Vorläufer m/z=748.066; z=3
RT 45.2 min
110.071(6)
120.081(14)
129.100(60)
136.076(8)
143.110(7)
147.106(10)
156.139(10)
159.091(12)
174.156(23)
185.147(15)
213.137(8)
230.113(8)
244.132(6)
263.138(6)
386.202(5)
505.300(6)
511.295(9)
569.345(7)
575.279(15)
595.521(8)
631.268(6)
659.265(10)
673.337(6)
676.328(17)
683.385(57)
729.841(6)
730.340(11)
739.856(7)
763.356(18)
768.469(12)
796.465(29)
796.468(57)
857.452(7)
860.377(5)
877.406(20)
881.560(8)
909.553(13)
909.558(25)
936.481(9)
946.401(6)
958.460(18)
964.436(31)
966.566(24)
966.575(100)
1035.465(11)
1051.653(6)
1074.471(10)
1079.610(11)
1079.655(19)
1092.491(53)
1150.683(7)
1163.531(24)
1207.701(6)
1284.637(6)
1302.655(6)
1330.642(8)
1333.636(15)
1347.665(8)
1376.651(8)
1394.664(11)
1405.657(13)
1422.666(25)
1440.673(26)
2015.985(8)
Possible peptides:
1. RAELVNLIGLAGASNSTGDQQK, probability 99%
PTMs: none
Calculated monoisotopic mass: 2241.1713 Da
Share of listed intensity explained: 49%
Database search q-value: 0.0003
Precursor neutral mass: 2241.176 Da
Residues whose order the peaks leave open: R1-V5, G18-K22
Fragment annotation:
* 386.202 = y3-NH3
* 569.345 = b5
* 575.279 = y5
* 676.328 = y6
* 683.385 = b6
* 763.356 = y7
* 768.469 = a7
* 796.468 = b7
* 860.377 = y8-NH3
* 877.406 = y8
* 881.560 = a8
* 909.553 = b8
* 964.436 = y9
* 966.575 = b9
* 1035.465 = y10
* 1074.471 = y11-H2O
* 1079.655 = b10
* 1092.491 = y11
* 1150.683 = b11
* 1163.531 = y12
* 1333.636 = y14

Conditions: Cleavage enzyme: trypsin.